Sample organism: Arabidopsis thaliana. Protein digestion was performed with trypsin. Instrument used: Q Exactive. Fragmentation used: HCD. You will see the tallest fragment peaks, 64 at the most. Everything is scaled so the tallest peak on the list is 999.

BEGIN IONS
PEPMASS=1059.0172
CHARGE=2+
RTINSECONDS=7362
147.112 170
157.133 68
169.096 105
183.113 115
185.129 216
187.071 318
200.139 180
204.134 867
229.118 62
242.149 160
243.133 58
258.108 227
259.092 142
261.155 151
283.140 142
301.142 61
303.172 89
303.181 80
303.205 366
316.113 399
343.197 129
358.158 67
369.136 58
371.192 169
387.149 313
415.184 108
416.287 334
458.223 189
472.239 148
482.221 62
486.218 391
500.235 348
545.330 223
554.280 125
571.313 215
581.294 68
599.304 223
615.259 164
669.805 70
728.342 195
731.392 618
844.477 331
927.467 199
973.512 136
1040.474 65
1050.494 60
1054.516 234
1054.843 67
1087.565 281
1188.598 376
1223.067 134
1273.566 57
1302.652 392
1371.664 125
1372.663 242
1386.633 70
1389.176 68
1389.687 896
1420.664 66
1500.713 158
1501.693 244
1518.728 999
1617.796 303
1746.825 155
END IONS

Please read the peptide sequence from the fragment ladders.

In neutral form, the 2+ precursor at m/z 1059.0172 has a mass of 2116.020 Da.

y ladder (C-terminus first), start = water + proton (19.018):
y1 147.112: +128.094 = K
y2 204.134: +57.022 = G
y3 303.205: +99.071 = V
y4 416.287: +113.082 = L/I
y5 545.330: +129.043 = E
y? 731.392: +186.062 = a gap that may be W, or A + D, or E + G (this step gives no order)
y? 844.477: +113.085 = L/I
y? 973.512: +129.035 = E
y? 1087.565: +114.053 = N
y? 1188.598: +101.033 = T
y? 1302.652: +114.054 = N
y? 1389.687: +87.035 = S
y? 1518.728: +129.041 = E
y? 1617.796: +99.068 = V
y? 1746.825: +129.029 = E
Interval from the last y ion to the full peptide (MH+): 370.20 = an unresolved gap

Stepping through the b ions from the N-terminus, beginning from a proton (1.007):
b2 185.129: +184.122 = a gap that may be A + L/I (this step gives no order)
b3 242.149: +57.020 = G
b4 371.192: +129.043 = E
b5 500.235: +129.043 = E
b6 599.304: +99.069 = V
b7 728.342: +129.038 = E
b? 1273.566: +545.224 = an unresolved gap
b? 1386.633: +113.067 = L/I

These steps get as far as {184.122}GEEVESNTNEL{186.062}ELVGK, leaving the gaps open. L = Leu or Ile.

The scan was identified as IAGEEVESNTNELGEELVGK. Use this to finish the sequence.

IA weighs 184.121, for the gap of 184.122.
GE weighs 186.064, for the gap of 186.062.
Whole peptide: calculated 2116.017 Da, measured 2116.020.

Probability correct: 0.99
Fragment ions: 147.112 [y1] | 204.134 [y2] | 303.205 [y3] | 416.287 [y4] | 545.330 [y5] | 731.392 [y7] | 844.477 [y8] | 973.512 [y9] | 1087.565 [y10] | 1188.598 [y11] | 1302.652 [y12] | 1389.687 [y13] | 1518.728 [y14] | 1617.796 [y15] | 1746.825 [y16] | 185.129 [b2] | 242.149 [b3] | 371.192 [b4] | 500.235 [b5] | 599.304 [b6] | 728.342 [b7] | 1273.566 [b12] | 1386.633 [b13] | 1371.664 [y13-H2O] | 1372.663 [y13-NH3] | 1500.713 [y14-H2O] | 1501.693 [y14-NH3] | 482.221 [b5-H2O] | 581.294 [b6-H2O] | 157.133 [a2] | 343.197 [a4] | 472.239 [a5] | 1050.494 [p-NH3++] | 187.071 [int(GE)] | 229.118 [int(EV)] | 243.133 [int(EL)] | 258.108 [int(AGE)] | 259.092 [int(EE)] | 316.113 [int(GEE)] | 358.158 [int(EEV)] | 387.149 [int(AGEE)] | 415.184 [int(GEEV)] | 458.223 [int(TNEL)]